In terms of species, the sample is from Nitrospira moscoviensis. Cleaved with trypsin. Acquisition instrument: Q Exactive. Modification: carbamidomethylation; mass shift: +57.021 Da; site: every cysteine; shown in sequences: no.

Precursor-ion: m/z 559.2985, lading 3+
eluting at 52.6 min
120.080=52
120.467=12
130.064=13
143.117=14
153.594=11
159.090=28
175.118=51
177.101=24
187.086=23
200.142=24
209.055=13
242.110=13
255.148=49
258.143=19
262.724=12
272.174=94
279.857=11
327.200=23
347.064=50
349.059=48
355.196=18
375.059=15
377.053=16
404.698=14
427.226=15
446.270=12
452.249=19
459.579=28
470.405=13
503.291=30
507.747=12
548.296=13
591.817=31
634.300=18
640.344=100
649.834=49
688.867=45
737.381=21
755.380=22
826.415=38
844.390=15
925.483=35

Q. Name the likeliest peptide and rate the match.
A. WIPPSGLVADHGTAVR (0.99)

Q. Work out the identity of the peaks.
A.
Imm-W: 159.090
y1: 175.118
internal SGL: 258.143
a2: 272.174
internal PSGL: 355.196
y13+++: 427.226
y4: 446.270
internal PPSGL: 452.249
y14+++: 459.579
y5: 503.291
y11++: 548.296
y12++: 591.817
y6: 640.344
y14++: 688.867
y7: 755.380
y8: 826.415
y9: 925.483